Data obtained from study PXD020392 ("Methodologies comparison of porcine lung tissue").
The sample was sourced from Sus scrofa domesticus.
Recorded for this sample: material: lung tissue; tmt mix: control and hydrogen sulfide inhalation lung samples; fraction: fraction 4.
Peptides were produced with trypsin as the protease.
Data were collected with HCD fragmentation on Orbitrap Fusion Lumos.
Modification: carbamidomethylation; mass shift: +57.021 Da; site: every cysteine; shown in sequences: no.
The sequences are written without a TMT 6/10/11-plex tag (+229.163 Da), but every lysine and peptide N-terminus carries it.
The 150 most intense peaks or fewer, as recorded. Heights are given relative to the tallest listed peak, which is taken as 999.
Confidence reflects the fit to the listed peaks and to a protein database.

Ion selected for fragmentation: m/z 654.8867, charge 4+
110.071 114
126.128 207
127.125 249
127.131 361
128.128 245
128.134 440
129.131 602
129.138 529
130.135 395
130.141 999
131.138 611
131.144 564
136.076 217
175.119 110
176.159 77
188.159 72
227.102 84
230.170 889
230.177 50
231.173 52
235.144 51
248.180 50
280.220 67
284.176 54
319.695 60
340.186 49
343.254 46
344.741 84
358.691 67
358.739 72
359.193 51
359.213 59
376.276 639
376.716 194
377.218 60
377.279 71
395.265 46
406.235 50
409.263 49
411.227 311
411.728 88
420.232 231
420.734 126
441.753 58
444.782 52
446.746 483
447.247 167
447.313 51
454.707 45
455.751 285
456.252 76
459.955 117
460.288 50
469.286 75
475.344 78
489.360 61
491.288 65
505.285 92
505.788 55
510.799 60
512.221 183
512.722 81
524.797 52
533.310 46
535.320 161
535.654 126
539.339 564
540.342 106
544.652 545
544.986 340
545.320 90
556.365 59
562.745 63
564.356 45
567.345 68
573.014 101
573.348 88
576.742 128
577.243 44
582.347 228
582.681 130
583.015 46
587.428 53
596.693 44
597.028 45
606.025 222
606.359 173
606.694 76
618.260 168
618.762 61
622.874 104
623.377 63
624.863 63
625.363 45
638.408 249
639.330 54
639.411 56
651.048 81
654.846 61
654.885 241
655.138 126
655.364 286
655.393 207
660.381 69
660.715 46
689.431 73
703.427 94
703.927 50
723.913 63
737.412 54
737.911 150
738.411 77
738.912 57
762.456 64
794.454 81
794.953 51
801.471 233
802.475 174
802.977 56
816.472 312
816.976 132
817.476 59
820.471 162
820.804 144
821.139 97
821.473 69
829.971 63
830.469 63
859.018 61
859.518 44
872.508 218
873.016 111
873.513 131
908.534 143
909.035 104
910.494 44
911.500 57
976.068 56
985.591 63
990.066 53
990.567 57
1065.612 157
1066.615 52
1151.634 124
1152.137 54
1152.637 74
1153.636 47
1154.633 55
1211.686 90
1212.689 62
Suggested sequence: KETACKPEIAYVYK
Confidence: 99%
Other candidates: nothing close
Elemental formula: C109[13C]16H202N22[15N]4O31S
Mass error: +0.3 ppm
Bonds covered: 12 of 13
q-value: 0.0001
Residues the ladder does not order: P7-E8
Fragment annotation:
| m/z | ion |
|---|---|
| 130.141 | tag reporter |
| 230.170 | intact tag |
| 376.276 | y1 |
| 131.138 | tag reporter |
| 129.131 | tag reporter |
| 131.144 | tag reporter |
| 539.339 | y2 |
| 544.652 | b8³⁺ |
| 129.138 | tag reporter |
| 128.134 | tag reporter |
| 130.135 | tag reporter |
| 127.131 | tag reporter |
| 544.986 | b8³⁺ M+1 |
| 816.472 | b8²⁺ |
| 411.227 | PEIA internal |
| 127.125 | tag reporter |
| 638.408 | y3 |
| 128.128 | tag reporter |
| 654.885 | p⁴⁺ |
| 801.471 | y4 |
| 582.347 | b9³⁺ |
| 606.025 | b10³⁺ |
| 872.508 | y5 |
| 136.076 | imm(Y) |
| 126.128 | tag reporter |
| 655.393 | p⁴⁺ M+2 |
| 802.475 | y4 M+1 |
| 606.359 | b10³⁺ M+1 |
| 908.534 | b10²⁺ |
| 816.976 | b8²⁺ M+1 |
| 873.513 | y5 M+1 |
| 582.681 | b9³⁺ M+1 |
| 655.138 | p⁴⁺ M+1 |
| 540.342 | y2 M+1 |
| 909.035 | b10²⁺ M+1 |
| 703.427 | b6²⁺ |
| 545.320 | b8³⁺ M+2 |
| 1211.686 | y8 |
| 606.694 | b10³⁺ M+2 |
| 469.286 | b6³⁺ |
| 358.739 | b2²⁺ |
| 377.279 | y1 M+1 |
| 660.381 | b11³⁺ |
| 985.591 | y6 |
| 1212.689 | y8 M+1 |
| 817.476 | b8²⁺ M+2 |
| 990.567 | b11²⁺ M+1 |
| 639.411 | y3 M+1 |
| 587.428 | b1 |
| 990.066 | b11²⁺ |
| 231.173 | intact tag M+1 |
| 524.797 | b5²⁺ |
| 444.782 | b4²⁺ |
| 703.927 | b6²⁺ M+1 |
| 340.186 | PEI internal |
| 409.263 | b3²⁺ |
| 660.715 | b11³⁺ M+1 |
| 583.015 | b9³⁺ M+2 |